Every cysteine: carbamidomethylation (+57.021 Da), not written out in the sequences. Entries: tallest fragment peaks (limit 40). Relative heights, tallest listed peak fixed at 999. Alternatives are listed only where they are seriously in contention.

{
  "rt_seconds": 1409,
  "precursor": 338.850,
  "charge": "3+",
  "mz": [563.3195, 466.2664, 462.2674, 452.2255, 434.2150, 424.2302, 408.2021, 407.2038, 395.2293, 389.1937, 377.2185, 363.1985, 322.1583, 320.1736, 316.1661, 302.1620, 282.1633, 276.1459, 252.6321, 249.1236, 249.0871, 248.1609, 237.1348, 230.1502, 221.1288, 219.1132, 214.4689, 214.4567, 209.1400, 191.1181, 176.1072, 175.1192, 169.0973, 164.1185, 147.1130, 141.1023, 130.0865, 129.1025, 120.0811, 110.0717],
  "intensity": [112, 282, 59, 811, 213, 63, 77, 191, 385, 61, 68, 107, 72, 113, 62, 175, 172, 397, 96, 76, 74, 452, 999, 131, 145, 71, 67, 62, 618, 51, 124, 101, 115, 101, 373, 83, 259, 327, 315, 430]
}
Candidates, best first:
#1 HVTNPAFTK (0.99)
PTMs: none
Molecular formula: C46H71N13O13
Bonds covered: 6 of 8
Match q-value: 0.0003
Protein match: SWI/SNF complex subunit SMARCC1 (SMARCC1, Q92922)
Position in protein: 95-103
Neutral mass: 1013.528 Da
Identified fragments: 147.1130 = y1 | 248.1609 = y2 | 395.2293 = y3 | 466.2664 = y4 | 563.3195 = y5 | 282.1633 = y5^2 | 237.1348 = b2 | 452.2255 = b4 | 129.1025 = y1-H2O | 130.0865 = y1-NH3 | 230.1502 = y2-H2O | 377.2185 = y3-H2O | 320.1736 = b3-H2O | 434.2150 = b4-H2O | 209.1400 = a2 | 424.2302 = a4 | 141.1023 = internal PA-CO | 169.0973 = internal PA | 191.1181 = internal AF-CO | 219.1132 = internal AF | 221.1288 = internal FT-CO | 249.1236 = internal FT | 316.1661 = internal PAF | 110.0717 = imm(H) | 120.0811 = imm(F)

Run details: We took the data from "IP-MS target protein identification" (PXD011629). Conditions of this sample: material: SDS-PAGE gel band of immunoprecipitate; treatment: immunoprecipitation with monoclonal antibody; extract: antibody pull-down, in-gel digest. Protein cleavage by trypsin. The data were collected using HCD fragmentation.